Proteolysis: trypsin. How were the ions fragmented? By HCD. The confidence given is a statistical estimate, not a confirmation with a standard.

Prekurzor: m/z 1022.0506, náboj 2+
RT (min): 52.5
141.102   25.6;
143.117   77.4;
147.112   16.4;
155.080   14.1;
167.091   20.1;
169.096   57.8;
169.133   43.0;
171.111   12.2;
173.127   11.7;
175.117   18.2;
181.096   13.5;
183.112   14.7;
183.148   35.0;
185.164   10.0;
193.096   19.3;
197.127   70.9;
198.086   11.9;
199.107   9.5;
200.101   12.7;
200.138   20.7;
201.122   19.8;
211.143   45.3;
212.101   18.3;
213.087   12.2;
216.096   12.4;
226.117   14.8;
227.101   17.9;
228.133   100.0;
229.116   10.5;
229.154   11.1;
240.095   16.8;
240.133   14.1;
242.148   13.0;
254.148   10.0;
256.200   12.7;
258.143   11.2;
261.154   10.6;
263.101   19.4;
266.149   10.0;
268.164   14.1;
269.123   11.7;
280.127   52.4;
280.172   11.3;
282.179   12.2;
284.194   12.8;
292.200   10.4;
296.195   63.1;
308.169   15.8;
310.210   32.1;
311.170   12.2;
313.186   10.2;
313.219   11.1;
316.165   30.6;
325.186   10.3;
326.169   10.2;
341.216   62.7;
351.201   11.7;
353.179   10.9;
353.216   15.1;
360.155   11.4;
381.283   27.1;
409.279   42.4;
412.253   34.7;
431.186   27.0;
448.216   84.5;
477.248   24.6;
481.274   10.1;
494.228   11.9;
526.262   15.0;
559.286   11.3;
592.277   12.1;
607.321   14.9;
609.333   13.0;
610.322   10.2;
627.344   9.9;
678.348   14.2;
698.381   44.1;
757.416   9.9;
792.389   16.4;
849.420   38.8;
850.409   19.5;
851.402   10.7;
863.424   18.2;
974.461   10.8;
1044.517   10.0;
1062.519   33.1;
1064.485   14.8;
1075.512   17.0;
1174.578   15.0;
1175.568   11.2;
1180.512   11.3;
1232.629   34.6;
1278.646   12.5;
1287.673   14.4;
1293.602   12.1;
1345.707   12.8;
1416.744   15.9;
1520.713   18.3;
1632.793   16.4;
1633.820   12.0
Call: [Carbamidomethyl]-IGIASQALGIAQASLDC[Carbamidomethyl]AVK
Certainty: fairly high
PTMs: carbamidomethylation on the N-terminus and carbamidomethylation on C17; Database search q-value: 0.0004; Observed mass: 2042.087 Da
Interpreted peaks: 147.112 [y1]; 477.248 [y4]; 592.277 [y5]; 792.389 [y7]; 863.424 [y8]; 1062.519 [y10]; 1232.629 [y12]; 1345.707 [y13]; 1416.744 [y14]; 171.111 [b1]; 228.133 [b2]; 341.216 [b3]; 412.253 [b4]; 627.344 [b6]; 698.381 [b7]; 229.154 [y2-NH3]; 974.461 [y9-NH3]; 1044.517 [y10-H2O]; 481.274 [b5-H2O]; 609.333 [b6-H2O]; 610.322 [b6-NH3]; 143.117 [a1]; 200.138 [a2]; 313.219 [a3]; 242.148 [int GIA]; 284.194 [int LGI]; 313.186 [int QAL]